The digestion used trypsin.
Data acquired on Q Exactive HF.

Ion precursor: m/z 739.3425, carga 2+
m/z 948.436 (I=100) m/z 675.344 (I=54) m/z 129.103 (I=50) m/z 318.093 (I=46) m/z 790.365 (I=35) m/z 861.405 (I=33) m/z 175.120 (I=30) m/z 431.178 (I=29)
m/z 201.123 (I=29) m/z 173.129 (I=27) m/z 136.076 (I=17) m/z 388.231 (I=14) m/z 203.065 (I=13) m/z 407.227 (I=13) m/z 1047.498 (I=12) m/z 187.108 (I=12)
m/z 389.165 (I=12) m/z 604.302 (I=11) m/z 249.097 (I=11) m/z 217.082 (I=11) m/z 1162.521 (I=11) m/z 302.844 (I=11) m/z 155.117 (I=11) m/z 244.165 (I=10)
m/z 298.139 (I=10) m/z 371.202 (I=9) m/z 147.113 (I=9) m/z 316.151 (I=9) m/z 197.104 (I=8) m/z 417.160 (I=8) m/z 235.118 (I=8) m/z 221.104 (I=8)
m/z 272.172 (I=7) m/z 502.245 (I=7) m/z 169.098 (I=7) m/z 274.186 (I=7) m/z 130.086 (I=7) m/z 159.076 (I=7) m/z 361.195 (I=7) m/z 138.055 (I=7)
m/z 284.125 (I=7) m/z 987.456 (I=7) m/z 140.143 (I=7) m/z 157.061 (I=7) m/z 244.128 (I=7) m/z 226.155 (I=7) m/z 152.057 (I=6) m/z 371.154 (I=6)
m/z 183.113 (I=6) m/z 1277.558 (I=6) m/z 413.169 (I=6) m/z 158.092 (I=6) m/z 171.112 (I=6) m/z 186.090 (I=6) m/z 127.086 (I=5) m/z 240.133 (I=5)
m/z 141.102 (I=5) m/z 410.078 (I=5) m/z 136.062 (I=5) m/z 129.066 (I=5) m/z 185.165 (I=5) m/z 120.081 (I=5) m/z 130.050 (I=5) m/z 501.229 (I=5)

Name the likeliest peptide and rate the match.
  LSDDVSADASENVR (confidence 0.99)

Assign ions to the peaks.
| m/z | ion |
|---|---|
| 158.092 | y1-NH3 |
| 159.076 | internal SA |
| 169.098 | internal VS-H2O |
| 173.129 | a2 |
| 175.120 | y1 |
| 183.113 | b2-H2O |
| 187.108 | internal VS |
| 201.123 | b2 |
| 203.065 | internal SD |
| 217.082 | internal SE |
| 274.186 | y2 |
| 298.139 | b3-H2O |
| 316.151 | b3 |
| 318.093 | internal SDD |
| 371.202 | y3-NH3 |
| 388.231 | y3 |
| 413.169 | b4-H2O |
| 417.160 | internal SDDV |
| 431.178 | b4 |
| 604.302 | y5 |
| 675.344 | y6 |
| 790.365 | y7 |
| 861.405 | y8 |
| 948.436 | y9 |
| 1047.498 | y10 |
| 1162.521 | y11 |
| 1277.558 | y12 |

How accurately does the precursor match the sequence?
The error is +0.8 ppm relative to the theoretical m/z of 739.3419.